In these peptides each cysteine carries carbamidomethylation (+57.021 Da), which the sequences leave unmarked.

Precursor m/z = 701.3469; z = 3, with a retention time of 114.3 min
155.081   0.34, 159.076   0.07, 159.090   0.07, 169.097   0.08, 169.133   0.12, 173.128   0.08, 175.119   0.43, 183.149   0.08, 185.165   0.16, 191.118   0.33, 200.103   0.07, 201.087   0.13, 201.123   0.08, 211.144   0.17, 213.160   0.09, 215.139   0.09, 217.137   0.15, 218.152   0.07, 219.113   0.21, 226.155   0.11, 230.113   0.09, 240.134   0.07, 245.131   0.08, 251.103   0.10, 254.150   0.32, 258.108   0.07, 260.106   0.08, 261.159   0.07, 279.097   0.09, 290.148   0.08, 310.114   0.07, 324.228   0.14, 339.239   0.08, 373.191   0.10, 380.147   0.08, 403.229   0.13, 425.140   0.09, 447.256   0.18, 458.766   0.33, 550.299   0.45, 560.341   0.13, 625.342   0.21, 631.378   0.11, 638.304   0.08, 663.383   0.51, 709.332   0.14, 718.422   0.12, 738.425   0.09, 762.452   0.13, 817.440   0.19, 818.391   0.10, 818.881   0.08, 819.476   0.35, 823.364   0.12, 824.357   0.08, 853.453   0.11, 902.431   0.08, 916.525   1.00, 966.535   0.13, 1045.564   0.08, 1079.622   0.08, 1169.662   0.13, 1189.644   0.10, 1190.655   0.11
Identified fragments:
175.119	y1 +R
290.148	y2 +D
403.229	y3 +I
550.299	y4 +F
663.383	y5 +I
762.452	y6 +V
819.476	y7 +G
916.525	y8 +P
458.766	y8²⁺
1045.564	y9 +E
245.131	b2 +IM
373.191	b3 +Q
823.364	b7
217.137	a2
155.081	internal PG
185.165	internal VI-CO
200.103	internal QA
201.087	internal AE
213.160	internal VI
251.103	internal YD-CO
254.150	internal PGV
260.106	internal MQ
261.159	internal IF
279.097	internal YD
380.147	internal TYD
Assignment: IMQATYDYAEPGVIFIDR
Probability correct: 0.99
Mods: none
Elemental formula: C96H144N22O29S
Error: -0.1 ppm
Backbone bonds with an ion: 12 of 17
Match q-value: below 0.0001
Protein match: Vitamin B12-dependent ribonucleotide reductase (SPO3194, Q5LNK9)
Protein positions: 232-249
Observed mass: 2101.019 Da
Residues whose order the peaks leave open: I1-M2, A4-D7, Y8-A9
Likely also present: FAASGWHVIEIDGHDPAAIDAALTQAK (4+, m/z 701.86): y2 218.152, b2 219.113, y4 447.256, y5 560.341, y6 631.378, y8 817.440

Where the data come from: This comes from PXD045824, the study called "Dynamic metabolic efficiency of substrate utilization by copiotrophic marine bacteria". Organisms in this study: Alteromonas macleodii and Ruegeria pomeroyi DSS-3. The sample: strain: DSS-3; material: cells; medium: acetate. Protein cleavage by trypsin. Instrument | Orbitrap Fusion.